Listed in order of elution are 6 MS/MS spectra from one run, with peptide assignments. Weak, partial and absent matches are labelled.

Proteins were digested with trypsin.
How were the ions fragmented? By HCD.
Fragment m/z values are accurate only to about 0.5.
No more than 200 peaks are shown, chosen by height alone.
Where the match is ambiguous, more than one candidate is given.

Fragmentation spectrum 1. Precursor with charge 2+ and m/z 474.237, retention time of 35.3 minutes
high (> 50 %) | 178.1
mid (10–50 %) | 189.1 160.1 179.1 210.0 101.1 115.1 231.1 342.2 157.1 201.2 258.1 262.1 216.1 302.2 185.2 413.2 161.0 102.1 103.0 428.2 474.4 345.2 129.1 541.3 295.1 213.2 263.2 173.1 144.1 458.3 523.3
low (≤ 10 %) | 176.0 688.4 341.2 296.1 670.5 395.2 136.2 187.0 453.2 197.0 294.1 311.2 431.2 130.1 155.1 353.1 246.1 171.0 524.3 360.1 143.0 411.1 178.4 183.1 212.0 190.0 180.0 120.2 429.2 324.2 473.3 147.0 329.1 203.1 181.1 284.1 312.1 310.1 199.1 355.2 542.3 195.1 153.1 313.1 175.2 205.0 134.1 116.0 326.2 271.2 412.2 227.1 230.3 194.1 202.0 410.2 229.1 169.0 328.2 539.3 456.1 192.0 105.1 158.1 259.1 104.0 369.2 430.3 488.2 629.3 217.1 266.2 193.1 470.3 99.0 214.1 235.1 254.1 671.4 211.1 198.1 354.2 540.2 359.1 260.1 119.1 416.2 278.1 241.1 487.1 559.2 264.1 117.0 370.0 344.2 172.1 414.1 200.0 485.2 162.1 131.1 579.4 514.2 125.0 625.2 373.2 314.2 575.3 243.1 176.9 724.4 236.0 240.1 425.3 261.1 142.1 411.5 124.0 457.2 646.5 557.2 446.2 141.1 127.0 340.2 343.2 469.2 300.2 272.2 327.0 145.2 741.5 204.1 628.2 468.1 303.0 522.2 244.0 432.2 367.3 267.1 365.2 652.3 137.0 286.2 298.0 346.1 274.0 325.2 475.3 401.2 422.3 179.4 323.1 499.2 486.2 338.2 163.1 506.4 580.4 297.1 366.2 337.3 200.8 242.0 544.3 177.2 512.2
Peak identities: y2 +LG = 189.1; b2 +LS = 201.2; b3 +Q = 329.1; b4 +E = 458.3; b5 +T = 559.2; b6 +E = 688.4; b3-H2O = 311.2; b5-H2O = 541.3; a2 = 173.1
First choice: LSQETEALG
Estimated confidence: medium

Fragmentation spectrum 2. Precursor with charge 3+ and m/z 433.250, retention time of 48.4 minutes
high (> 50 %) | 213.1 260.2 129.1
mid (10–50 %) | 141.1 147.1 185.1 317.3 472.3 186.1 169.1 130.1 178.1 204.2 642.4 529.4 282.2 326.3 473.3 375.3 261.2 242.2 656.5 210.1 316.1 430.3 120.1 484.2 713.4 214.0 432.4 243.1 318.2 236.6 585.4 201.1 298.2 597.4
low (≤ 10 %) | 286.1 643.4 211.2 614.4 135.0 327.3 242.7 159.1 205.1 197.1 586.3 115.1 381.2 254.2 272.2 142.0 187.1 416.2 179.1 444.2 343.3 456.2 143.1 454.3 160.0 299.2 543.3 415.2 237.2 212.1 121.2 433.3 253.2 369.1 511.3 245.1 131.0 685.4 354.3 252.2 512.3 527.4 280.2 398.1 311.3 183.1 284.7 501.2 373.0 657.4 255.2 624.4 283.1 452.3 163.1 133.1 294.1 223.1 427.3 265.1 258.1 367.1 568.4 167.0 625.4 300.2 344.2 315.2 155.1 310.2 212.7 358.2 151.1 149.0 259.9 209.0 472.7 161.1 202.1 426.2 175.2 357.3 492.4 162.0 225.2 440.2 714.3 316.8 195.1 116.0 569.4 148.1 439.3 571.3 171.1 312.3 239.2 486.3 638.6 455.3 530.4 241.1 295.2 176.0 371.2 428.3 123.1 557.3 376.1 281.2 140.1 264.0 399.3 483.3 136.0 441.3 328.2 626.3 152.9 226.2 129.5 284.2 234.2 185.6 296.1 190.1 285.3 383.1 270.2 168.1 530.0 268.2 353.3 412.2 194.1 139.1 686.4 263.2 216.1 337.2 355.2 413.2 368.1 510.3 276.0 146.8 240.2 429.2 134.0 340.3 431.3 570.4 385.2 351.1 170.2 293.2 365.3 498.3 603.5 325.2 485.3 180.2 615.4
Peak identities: y1 +K = 147.1; y2 +L = 260.2; y3 +D = 375.3; y4 +P = 472.3; y4^2 = 236.6; y5 +L = 585.4; y6 +A = 656.5; b2 +VL = 213.1; b5 +KE[Carbamidomethyl]D = 642.4; b6 +A = 713.4; y1-H2O = 129.1; y2-H2O = 242.2; a2 = 185.1; y3 isotope = 376.1; b5 isotope = 643.4; y6 isotope = 657.4; b6 isotope = 714.3
First choice: VLKE[Carbamidomethyl]DALPDLK
Estimated confidence: very low
Next best: VLKED[Carbamidomethyl]ALPDLK [very low]; VLK[Carbamidomethyl]EDALPDLK [very low]; [Carbamidomethyl]-VLKEDALPDLK [very low]
The doubt is over which residue is modified.

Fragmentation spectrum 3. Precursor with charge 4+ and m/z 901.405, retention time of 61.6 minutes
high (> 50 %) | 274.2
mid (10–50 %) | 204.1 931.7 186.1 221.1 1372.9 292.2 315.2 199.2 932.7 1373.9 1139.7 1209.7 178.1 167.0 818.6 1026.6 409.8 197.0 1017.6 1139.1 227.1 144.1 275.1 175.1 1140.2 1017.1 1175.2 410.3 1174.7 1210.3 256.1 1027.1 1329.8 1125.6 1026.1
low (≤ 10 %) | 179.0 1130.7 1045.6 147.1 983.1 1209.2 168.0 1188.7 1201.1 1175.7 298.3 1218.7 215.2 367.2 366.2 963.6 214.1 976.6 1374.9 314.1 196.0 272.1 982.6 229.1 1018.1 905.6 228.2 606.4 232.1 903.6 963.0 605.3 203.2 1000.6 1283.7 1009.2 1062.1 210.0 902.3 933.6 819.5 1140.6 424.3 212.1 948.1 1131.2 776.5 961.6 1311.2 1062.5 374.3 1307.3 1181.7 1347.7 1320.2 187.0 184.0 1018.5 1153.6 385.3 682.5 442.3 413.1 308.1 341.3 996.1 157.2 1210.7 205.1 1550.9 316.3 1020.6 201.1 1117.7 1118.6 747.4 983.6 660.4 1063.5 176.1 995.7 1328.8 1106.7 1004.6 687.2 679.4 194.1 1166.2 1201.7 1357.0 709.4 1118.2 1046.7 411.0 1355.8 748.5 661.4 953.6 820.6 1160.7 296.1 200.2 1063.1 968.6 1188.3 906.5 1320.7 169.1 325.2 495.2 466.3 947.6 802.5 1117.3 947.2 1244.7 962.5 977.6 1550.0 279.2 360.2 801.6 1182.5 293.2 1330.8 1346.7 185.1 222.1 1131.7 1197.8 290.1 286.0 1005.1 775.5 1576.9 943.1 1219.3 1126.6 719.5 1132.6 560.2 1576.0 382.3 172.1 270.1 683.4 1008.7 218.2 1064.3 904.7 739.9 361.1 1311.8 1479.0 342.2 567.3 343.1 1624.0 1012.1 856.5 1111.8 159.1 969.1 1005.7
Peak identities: none made
First choice: no peptide assigned

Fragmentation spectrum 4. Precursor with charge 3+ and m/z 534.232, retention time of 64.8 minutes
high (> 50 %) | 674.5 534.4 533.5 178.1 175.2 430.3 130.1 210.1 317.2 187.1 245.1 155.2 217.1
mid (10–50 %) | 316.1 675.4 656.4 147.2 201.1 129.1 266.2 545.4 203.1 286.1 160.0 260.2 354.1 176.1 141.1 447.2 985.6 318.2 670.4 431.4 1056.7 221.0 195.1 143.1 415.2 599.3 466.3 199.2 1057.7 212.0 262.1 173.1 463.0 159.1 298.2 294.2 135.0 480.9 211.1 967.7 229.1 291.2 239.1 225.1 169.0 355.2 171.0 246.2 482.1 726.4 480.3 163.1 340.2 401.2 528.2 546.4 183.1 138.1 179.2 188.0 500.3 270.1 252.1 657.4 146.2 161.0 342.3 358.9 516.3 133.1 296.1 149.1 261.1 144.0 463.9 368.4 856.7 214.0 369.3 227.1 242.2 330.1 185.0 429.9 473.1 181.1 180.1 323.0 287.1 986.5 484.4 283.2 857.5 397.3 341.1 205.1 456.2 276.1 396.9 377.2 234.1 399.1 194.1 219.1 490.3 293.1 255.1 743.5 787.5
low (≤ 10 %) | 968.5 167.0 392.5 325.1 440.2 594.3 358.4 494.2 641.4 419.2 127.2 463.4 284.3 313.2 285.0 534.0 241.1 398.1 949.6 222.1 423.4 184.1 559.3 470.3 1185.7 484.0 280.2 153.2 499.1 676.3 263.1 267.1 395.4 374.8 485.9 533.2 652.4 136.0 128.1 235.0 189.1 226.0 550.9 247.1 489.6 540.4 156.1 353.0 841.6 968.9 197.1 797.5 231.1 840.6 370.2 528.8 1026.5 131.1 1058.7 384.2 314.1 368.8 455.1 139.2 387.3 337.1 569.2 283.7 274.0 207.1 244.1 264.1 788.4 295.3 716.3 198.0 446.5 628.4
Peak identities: y1 +K = 147.2; y7^2 = 245.1; y13^2 = 423.4; y15^2 +GG = 480.3; y19^2 = 594.3; b4 = 229.1; y1-H2O = 129.1; y3-NH3 = 244.1
First choice: GGGGAGGGGGGGGGAGGGGGGGGGGK
Estimated confidence: fairly high

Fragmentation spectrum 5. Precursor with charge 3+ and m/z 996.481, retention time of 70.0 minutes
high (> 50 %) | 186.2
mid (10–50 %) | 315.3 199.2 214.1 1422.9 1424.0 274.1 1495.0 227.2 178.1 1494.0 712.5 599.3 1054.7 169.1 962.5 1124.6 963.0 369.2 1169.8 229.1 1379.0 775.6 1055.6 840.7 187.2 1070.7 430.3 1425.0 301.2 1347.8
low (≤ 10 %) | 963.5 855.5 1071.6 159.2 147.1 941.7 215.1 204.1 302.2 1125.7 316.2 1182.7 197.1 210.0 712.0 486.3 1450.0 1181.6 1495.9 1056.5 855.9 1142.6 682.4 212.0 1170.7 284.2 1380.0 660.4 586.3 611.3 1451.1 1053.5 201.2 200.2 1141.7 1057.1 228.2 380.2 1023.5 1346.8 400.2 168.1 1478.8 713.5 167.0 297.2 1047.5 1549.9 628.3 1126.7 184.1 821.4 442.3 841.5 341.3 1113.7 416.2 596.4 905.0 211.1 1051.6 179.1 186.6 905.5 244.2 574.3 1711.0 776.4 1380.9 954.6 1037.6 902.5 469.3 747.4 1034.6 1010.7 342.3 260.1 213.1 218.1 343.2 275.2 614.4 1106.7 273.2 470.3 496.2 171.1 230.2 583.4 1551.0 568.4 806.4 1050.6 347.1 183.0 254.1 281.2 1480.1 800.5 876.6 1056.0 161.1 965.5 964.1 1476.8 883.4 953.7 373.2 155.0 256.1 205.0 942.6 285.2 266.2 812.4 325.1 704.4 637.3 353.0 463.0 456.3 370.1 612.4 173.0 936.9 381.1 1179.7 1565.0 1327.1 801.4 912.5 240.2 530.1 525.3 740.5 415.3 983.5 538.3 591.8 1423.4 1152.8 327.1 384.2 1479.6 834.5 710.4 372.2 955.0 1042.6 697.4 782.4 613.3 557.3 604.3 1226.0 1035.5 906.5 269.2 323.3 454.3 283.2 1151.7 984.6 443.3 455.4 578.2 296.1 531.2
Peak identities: y1 +K = 147.1; y3 +PQ = 372.2; y5 +GG = 486.3; y16 = 1549.9; y16^2 = 775.6; y28^2 = 1124.6; y30^2 +GG = 1181.6; y36^2 = 1450.0; b3 +SPV = 284.2; b6 +RAG = 568.4; b8 +GG = 682.4; b35-H2O^2 = 1347.8; y16 isotope = 1551.0
First choice: SPVRAGGGGGGGGGGGGAGGGDGPGGSRPPSRGGPQK as its M+1 isotope
Estimated confidence: medium

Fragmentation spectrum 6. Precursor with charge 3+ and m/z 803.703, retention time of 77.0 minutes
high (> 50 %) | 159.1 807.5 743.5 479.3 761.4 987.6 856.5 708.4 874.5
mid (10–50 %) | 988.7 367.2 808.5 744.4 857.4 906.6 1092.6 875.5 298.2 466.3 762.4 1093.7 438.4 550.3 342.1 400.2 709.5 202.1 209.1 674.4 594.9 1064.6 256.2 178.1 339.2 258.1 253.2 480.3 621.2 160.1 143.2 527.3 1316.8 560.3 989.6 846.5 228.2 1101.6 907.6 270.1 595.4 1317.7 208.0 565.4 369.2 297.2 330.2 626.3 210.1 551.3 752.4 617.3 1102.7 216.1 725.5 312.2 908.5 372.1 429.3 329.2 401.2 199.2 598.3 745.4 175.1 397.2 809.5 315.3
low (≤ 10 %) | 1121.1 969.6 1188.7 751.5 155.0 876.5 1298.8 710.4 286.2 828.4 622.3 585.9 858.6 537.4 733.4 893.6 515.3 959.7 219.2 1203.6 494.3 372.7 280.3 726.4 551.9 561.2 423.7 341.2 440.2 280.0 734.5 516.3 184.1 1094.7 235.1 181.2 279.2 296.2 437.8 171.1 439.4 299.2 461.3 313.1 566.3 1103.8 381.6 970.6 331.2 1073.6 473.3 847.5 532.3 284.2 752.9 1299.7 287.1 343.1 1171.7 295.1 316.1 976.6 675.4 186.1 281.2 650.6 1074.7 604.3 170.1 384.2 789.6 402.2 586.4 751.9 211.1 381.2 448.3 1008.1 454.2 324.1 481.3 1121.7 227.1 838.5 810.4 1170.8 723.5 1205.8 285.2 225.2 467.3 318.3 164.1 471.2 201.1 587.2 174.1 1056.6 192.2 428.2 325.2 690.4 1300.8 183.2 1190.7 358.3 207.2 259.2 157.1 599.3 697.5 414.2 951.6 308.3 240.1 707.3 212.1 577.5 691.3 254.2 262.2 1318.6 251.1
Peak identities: none made
First choice: unassigned